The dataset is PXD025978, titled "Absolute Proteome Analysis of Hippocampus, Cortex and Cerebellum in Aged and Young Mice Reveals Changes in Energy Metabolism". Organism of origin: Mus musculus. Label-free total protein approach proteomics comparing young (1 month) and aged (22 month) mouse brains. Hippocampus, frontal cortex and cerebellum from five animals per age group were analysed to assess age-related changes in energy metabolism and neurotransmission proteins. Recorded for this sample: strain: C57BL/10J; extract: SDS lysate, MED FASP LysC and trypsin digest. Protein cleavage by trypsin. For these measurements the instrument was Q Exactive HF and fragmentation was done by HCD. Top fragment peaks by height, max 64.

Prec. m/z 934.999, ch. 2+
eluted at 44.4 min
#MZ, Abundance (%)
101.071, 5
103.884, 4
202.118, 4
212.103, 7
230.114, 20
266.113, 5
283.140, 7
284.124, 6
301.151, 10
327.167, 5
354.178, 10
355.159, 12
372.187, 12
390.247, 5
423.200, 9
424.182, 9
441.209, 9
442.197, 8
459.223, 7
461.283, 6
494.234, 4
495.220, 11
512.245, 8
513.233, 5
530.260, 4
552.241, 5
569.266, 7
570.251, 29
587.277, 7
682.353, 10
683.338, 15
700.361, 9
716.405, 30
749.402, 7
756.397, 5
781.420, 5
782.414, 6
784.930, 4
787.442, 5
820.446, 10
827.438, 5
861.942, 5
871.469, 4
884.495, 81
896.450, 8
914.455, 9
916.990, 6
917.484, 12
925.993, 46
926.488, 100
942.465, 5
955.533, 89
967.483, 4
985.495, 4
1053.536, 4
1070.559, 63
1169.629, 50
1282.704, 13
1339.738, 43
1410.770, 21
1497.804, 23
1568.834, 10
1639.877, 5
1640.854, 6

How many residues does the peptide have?
20 residues.

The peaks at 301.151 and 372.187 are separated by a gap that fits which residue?
A residue mass of 71.037, that of alanine (A), matches the observed gap of 71.036.

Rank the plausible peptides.
* QTAASAGLVDAPAPSAASRK, probability 99%

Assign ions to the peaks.
101.071  a1
202.118  a2
212.103  b2-18
230.114  b2
283.140  b3-18
284.124  b3-17
301.151  b3
327.167  int APSA
354.178  b4-18
355.159  b4-17
372.187  b4
390.247  y3
441.209  b5-18
442.197  b5-17
459.223  b5
461.283  y4
512.245  b6-18
513.233  b6-17
530.260  b6
569.266  b7-18
570.251  b7-17
587.277  b7
682.353  b8-18
683.338  b8-17
700.361  b8
716.405  y7
749.402  y16^2
781.420  b9-18
784.930  y17^2
787.442  y8
820.446  y18^2
861.942  b19^2
884.495  y9
896.450  b10-18
914.455  b10
925.993  precursor-18^2
926.488  precursor-17^2
955.533  y10
967.483  b11-18
985.495  b11
1053.536  y11-17
1070.559  y11
1169.629  y12
1282.704  y13
1339.738  y14
1410.770  y15
1497.804  y16
1568.834  y17
1639.877  y18

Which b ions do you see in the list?
b2, b3, b4, b5, b6, b7, b8, b10, b11 and b19.

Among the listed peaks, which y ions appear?
y3, y4, y7, y8, y9, y10, y11, y12, y13, y14, y15, y16, y17 and y18.

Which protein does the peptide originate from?
Synapsin-2 (Syn2, Q64332), residues 94 to 113.